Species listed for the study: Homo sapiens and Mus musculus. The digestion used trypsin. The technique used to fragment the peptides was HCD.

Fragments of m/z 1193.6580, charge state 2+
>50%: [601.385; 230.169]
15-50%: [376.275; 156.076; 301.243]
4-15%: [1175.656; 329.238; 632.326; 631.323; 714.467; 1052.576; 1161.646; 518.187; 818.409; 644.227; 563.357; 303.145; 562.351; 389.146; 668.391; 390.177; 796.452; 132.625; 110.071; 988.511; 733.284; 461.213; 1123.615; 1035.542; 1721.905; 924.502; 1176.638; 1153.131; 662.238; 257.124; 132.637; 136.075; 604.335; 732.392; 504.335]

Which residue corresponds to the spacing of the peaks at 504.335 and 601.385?
Here the gap is 97.050, a match for proline (P) with its residue mass of 97.053.

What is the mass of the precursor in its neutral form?
Neutral mass = 2 × (m/z − 1.00728) = 2385.301 Da.

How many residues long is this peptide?
Residues: 16.

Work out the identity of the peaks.
y3 at 601.385; intact tag at 230.169; y1 at 376.275; a1 at 301.243; b1 at 329.238; y4 at 714.467; parent-64^2 at 1161.646; b4-64 at 668.391; b5-64 at 796.452; b6 at 988.511; b13-64 at 1721.905; b3 at 604.335; b4 at 732.392; y2 at 504.335

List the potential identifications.
#1 [+229.1629]-VM[+15.9949]QQQQQATQQQLPQK[+229.1629] 0.90

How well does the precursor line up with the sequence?
The mass error is +7.3 ppm, as the calculated m/z is 1193.6493.

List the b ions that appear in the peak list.
b1, b3, b4 and b6.

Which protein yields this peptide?
Splicing factor 3A subunit 1 (Sf3a1, Q8K4Z5, Mus musculus), residues 116 to 131 (shared; other genes: 1).

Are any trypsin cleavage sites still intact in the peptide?
No missed sites.